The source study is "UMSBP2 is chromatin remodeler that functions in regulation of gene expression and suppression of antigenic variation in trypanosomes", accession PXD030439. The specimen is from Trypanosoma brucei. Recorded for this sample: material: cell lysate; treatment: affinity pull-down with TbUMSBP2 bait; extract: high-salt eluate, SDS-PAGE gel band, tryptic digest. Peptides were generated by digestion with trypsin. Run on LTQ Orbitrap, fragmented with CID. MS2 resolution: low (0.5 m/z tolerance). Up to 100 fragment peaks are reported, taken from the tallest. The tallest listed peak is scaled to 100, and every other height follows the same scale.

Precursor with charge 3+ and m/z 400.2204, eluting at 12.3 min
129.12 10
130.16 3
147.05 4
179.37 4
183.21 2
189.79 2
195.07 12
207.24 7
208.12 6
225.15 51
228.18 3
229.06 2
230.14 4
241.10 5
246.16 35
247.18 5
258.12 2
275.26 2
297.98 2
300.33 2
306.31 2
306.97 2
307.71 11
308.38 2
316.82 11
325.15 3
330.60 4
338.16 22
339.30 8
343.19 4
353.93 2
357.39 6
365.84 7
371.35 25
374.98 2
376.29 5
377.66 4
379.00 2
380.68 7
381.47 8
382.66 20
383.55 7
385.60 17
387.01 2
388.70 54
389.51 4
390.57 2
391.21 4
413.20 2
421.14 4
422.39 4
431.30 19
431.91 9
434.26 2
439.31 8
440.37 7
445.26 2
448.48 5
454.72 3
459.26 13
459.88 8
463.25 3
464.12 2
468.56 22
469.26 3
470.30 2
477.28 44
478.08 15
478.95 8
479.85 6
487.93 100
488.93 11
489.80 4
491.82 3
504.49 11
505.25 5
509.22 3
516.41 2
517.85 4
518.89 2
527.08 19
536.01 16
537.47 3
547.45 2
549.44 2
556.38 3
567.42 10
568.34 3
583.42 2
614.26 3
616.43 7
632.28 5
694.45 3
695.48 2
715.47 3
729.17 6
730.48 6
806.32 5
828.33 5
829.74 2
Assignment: SHLTKQEEVK
Conf.: 99%
PTMs: none
Backbone bonds with an ion: 8 of 9
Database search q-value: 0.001
Protein match: 73 kDa paraflagellar rod protein (PFRC, Q26789)
Precursor neutral mass: 1197.639 Da
Order not shown by the fragments: none
Fragment matches:
ion	m/z
y1-H2O	129.12
b2	225.15
y2	246.16
y5-H2O++	307.71
y5++	316.82
b3	338.16
y9+++	371.35
y7++	431.30
b4	439.31
b8-H2O++	468.56
b8++	477.28
y8++	487.93
y4	504.49
b9++	527.08
b5	567.42
b5 isotope	568.34
y5	632.28